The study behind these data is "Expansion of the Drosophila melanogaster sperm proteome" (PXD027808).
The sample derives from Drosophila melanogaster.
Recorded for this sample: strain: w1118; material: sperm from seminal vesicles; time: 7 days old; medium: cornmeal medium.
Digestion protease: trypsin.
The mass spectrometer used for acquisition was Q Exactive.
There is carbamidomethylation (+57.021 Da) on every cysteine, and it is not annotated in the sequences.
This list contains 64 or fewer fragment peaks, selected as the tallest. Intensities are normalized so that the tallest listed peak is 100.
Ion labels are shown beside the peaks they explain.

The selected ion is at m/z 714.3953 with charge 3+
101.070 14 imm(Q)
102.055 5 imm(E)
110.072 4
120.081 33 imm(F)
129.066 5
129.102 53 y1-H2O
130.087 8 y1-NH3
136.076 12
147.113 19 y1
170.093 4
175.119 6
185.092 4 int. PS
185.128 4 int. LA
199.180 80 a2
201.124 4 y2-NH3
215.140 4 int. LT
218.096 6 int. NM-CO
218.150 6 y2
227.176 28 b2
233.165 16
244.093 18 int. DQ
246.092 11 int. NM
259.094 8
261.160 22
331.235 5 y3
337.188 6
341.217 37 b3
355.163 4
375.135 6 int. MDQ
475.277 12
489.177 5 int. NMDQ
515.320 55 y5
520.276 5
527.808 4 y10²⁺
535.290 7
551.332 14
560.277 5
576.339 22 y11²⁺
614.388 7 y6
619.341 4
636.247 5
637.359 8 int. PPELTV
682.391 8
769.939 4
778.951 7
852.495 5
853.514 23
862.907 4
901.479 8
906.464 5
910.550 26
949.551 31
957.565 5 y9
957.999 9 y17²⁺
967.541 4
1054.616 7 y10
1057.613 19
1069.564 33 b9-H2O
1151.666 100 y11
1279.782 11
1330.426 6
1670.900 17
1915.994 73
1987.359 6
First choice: LLNMDQFKPPELTVPSLAK
Confidence: firm
Lower-ranked matches: -
Formula: C98H161N23O28S; Monoisotopic mass: 2140.1602 Da; Precursor error: +1.8 ppm; Species: Drosophila melanogaster; Measured neutral mass: 2140.164 Da; Residues the ladder does not order: M4-K8, E11-T13, P15-S16